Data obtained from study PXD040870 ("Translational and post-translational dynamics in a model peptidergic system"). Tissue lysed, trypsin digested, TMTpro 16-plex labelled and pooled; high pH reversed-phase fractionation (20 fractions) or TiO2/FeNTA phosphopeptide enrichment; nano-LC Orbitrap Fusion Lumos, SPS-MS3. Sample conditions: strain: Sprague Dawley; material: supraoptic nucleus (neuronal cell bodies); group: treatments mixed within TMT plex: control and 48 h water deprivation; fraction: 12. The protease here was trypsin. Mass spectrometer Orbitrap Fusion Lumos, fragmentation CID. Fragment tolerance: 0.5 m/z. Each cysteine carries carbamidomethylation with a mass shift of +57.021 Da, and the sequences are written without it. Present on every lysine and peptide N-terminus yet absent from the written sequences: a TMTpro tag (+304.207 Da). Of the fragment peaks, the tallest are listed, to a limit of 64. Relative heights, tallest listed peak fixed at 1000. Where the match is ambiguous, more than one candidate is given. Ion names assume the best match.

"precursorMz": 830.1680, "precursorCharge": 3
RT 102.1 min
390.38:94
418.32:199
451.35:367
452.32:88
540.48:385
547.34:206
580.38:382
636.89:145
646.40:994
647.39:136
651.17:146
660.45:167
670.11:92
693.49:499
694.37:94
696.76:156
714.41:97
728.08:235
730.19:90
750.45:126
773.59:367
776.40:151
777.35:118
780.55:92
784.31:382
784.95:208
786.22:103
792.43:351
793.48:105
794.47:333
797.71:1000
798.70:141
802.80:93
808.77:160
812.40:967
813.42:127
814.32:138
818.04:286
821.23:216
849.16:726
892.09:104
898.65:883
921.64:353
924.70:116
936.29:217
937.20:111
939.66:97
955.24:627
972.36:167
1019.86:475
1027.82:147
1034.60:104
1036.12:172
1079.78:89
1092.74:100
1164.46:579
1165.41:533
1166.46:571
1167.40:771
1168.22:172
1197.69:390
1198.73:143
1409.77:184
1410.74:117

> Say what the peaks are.
451.35 -> y1, 580.38 -> y2, 693.49 -> y3, 792.43 -> y4, 1034.60 -> y6, 1197.69 -> y7, 1409.77 -> y9, 972.36 -> y11²⁺, 1036.12 -> y12²⁺, 418.32 -> b1, 1079.78 -> b4, 540.48 -> b4²⁺, 646.40 -> b6²⁺, 728.08 -> b7²⁺, 784.31 -> b8²⁺, 849.16 -> b9²⁺, 898.65 -> b10²⁺, 955.24 -> b11²⁺, 1019.86 -> b12²⁺, 390.38 -> a1, 921.64 -> y5 or y10²⁺, 452.32 -> y1+i, 694.37 -> y3+i, 793.48 -> y4+i, 1198.73 -> y7+i, 1410.74 -> y9+i

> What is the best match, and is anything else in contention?
LQTKPDYLEVLEK
Est. probability: 0.99

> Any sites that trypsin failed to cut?
No site was missed.

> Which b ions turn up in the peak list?
b1, b4, b6, b7, b8, b9, b10, b11 and b12.

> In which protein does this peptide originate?
SLIT and NTRK-like family, member 3 (Slitrk3, D4A062), residues 962 to 974.

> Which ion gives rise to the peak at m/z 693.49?
m/z 693.49 is labelled y3, which refers to the last 3 residues (LEK), charge 1+.